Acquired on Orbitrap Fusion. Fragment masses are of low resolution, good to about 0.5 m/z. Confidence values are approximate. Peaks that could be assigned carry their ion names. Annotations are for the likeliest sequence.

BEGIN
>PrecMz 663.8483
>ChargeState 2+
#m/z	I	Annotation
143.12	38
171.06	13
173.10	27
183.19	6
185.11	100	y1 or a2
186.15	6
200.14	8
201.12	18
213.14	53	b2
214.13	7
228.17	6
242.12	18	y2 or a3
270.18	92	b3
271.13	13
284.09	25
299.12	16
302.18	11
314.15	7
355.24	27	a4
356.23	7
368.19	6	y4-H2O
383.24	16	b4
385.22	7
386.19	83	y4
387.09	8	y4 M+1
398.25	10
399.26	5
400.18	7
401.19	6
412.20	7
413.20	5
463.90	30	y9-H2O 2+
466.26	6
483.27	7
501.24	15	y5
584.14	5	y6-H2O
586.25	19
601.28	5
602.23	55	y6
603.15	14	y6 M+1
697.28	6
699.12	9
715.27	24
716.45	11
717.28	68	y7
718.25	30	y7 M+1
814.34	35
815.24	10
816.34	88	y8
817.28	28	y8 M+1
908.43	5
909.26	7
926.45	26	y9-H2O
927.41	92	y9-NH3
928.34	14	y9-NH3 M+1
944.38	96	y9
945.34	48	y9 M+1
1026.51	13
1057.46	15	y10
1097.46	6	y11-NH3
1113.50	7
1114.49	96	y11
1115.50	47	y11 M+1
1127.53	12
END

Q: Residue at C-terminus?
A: R, that is, arginine.

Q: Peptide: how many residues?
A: Number of residues: 13.

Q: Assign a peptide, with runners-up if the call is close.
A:
- VLGIQVDTDGSGR[+10.0083] (0.99)

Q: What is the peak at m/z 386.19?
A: The ion observed at m/z 386.19 is y4. It represents the last 4 residues (GSGR), charge 1+.

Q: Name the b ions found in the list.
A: b2, b3 and b4.

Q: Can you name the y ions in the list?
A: y4, y5, y6, y7, y8, y9, y10 and y11.

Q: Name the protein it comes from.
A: DNA replication licensing factor MCM5 (MCM5, P33992), residues 296 to 308.